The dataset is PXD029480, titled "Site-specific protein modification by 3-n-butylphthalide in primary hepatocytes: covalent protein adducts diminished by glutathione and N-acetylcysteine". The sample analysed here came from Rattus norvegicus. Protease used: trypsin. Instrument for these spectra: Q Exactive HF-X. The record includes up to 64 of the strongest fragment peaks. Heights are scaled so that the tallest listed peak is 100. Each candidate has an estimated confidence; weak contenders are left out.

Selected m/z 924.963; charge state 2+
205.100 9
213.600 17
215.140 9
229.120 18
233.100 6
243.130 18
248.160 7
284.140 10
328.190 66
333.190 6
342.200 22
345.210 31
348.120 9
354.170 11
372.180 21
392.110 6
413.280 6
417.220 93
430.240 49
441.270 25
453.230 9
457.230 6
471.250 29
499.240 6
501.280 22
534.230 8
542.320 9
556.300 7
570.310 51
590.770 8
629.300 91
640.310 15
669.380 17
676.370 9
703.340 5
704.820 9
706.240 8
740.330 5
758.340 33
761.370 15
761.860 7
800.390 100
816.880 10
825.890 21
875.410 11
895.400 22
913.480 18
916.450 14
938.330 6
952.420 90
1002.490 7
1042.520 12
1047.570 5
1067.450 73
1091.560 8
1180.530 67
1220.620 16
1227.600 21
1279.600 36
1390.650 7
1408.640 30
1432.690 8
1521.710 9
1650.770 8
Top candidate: VVELEVLDGHEPDGGQR [99%]
Chemical formula: C78H125N23O29 | Monoisotopic mass: 1847.9014 Da | Explained intensity: 64% | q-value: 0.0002 | Neutral mass: 1847.911 Da
Fragment matches:
229.120  int. VE
328.190  b3
342.200  int. VEL
417.220  y4
441.270  b4
457.230  int. EVLD
534.230  y10^2
542.320  a5
570.310  b5
590.770  y11^2
629.300  y6
640.310  y12^2
669.380  b6
704.820  y13^2
740.330  y7-H2O
758.340  y7
761.370  y14^2
816.880  y15-H2O^2
825.890  y15^2
895.400  y8
916.450  p-NH3^2
952.420  y9
1067.450  y10
1091.560  b10
1180.530  y11
1220.620  b11
1279.600  y12
1408.640  y13
1432.690  b13
1521.710  y14
1650.770  y15